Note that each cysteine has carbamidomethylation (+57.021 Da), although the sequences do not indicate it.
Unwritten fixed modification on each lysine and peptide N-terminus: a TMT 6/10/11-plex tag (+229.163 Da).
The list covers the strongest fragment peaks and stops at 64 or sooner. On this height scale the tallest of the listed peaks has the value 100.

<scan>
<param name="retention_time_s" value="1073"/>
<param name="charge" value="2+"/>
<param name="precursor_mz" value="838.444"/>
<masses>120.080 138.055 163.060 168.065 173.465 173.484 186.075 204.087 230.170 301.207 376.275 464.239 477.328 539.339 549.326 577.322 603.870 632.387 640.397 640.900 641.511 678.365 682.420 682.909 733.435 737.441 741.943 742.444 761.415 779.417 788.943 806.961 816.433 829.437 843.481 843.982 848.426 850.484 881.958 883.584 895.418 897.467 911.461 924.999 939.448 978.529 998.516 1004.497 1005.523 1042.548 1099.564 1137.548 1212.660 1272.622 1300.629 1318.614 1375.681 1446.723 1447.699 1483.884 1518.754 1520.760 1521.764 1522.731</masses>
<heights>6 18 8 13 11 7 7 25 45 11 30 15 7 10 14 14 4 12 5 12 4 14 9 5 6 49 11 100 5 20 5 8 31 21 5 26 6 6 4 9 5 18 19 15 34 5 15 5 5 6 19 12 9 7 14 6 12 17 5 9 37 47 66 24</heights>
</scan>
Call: AM(+31.99)LTTCPTYK
Confidence in the match: fairly high, 90%
Modifications: dioxidation on M2
Calculated mass: 1674.8727 Da
Matched intensity: 36%
From protein: Uncharacterized protein (CHLRE_11g467721v5, A0A2K3D7U0)
Marked peaks: [(230.170, "whole tag"), (301.207, "b1"), (376.275, "y1"), (464.239, "b2"), (539.339, "y2"), (549.326, "a3"), (577.322, "b3"), (678.365, "b4"), (737.441, "y4"), (761.415, "b5-18"), (779.417, "b5"), (829.437, "parent-18^2"), (897.467, "y5"), (939.448, "b6"), (998.516, "y6"), (1099.564, "y7"), (1137.548, "b8"), (1212.660, "y8"), (1375.681, "y9")]

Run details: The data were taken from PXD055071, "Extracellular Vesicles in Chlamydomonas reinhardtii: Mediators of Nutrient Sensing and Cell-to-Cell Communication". Sample source (organism): Chlamydomonas reinhardtii. Recorded for this sample: material: extracellular vesicles from culture medium. Proteolysis was carried out with trypsin. Instrument: Orbitrap Fusion; fragmentation: HCD.